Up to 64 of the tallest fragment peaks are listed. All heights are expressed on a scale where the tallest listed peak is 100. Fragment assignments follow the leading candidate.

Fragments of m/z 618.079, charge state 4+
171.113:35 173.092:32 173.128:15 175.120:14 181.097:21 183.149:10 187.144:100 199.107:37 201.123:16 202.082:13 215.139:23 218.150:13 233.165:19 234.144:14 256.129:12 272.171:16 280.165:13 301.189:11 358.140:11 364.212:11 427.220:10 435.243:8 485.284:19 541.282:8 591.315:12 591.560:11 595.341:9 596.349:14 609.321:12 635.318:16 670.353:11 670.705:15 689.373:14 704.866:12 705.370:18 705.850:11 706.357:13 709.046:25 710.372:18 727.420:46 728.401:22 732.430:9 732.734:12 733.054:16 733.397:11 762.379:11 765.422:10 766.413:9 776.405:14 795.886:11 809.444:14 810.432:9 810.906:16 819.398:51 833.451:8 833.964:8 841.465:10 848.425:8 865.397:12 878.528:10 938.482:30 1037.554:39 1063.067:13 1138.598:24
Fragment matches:
* 234.14 = y2+ +SK
* 732.43 = y7+
* 435.24 = y8++ +H
* 670.71 = y19+++
* 1063.07 = y20++ +D
* 709.05 = y20+++
* 732.73 = y21+++ +A
* 766.41 = y22+++ +T
* 173.09 = b2+ +AT
* 256.13 = b3-H2O+
Hits:
1. ATTADGSSILDRAVIEHNLLSASK: 0.90
Mods: none
Explained intensity: 13%
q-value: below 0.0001
Species: Homo sapiens
Neutral mass: 2468.287 Da
Residues whose order the peaks leave open: A1-T2, G6-E16, N18-A22, S23-K24

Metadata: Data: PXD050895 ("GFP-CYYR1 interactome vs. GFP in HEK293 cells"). Biological source: Homo sapiens. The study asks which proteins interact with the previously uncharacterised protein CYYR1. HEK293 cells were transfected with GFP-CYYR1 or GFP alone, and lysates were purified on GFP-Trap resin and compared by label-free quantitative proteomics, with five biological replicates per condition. Sample conditions: strain: HEK293; material: cell lysate; extract: GFP-Trap affinity pull-down. Proteolysis was carried out with trypsin. Recorded with HCD fragmentation (instrument: Q Exactive HF-X).